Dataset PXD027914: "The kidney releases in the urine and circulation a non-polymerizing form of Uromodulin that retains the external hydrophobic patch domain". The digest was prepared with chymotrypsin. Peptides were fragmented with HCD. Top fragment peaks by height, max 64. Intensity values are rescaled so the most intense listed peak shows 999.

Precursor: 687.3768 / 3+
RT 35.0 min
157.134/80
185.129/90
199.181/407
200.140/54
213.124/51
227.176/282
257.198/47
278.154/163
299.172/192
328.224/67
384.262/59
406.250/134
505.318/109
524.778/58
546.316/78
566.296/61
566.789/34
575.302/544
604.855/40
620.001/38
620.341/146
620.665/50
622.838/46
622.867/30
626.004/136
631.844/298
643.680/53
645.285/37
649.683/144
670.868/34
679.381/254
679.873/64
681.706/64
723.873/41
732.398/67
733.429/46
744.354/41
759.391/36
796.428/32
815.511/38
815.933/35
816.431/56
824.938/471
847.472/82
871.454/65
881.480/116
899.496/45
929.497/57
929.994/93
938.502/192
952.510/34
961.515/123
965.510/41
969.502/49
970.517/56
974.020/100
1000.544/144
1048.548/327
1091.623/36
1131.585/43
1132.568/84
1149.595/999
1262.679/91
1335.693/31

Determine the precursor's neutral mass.
2059.109 Da, calculated as (m/z − 1.00728) × 3.

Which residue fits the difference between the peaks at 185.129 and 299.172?
Observed difference: 114.043. Matching residue: asparagine (N). Residue mass: 114.043.

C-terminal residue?
L/I = leucine or isoleucine.

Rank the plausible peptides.
- LANIGQKEDFEEARKKAL - secure, 99%

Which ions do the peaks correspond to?
a2 157.134, b2 185.129, b3 299.172, y9 2+ 546.316, y16 3+ 626.004, y17 3+ 649.683, precursor-NH3 3+ 681.706, y12 2+ 732.398, y13 2+ 796.428, y7 815.511, y14-H2O 2+ 815.933, y14-NH3 2+ 816.431, y14 2+ 824.938, y15 2+ 881.480, b16 2+ 929.497, y16-NH3 2+ 929.994, y16 2+ 938.502, y17-NH3 2+ 965.510, b9 969.502, y17 2+ 974.020, y9 1091.623, y11 1335.693